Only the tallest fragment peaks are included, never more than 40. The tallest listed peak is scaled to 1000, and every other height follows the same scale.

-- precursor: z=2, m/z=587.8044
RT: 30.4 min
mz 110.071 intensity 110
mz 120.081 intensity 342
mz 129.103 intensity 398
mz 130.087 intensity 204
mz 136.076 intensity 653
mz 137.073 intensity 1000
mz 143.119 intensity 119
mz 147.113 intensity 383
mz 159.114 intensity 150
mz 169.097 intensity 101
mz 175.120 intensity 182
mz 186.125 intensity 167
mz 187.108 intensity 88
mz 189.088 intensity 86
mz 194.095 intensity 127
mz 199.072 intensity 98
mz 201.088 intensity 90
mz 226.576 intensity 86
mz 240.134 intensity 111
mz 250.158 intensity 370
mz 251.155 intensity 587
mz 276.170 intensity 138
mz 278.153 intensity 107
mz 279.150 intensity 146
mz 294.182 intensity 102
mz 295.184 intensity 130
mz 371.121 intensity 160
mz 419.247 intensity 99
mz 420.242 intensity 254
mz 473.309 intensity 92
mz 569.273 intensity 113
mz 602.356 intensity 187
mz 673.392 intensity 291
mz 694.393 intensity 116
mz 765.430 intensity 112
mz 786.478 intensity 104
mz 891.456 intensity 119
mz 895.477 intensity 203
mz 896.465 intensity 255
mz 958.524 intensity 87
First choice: ESGDLAEVNLK
Match confidence: 0.99
Mods: none | Chemical formula: C49H83N13O20 | Explained intensity: 25% | Bonds covered: 6 of 10 | Observed mass: 1173.594 Da
Peak annotations: y1 at 147.113, y4 at 473.309, y5 at 602.356, y6 at 673.392, y7 at 786.478, y9 at 958.524, y1-H2O at 129.103, y1-NH3 at 130.087, b2-H2O at 199.072, b4-H2O at 371.121, a2 at 189.088

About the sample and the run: This one is from Arabidopsis thaliana. The study asks how state transitions affect thylakoid protein turnover in Arabidopsis. In vivo 15N labelling was used to measure turnover rates in wild type Col-0 and in stn7-1 and tap38-1 knockout mutants, which are locked in State I and State II respectively. Only two wild-type runs, at labelling time points T0 and T1, are present here. Proteolysis: trypsin. Instrument: Orbitrap Exploris 240 (fragmentation by HCD).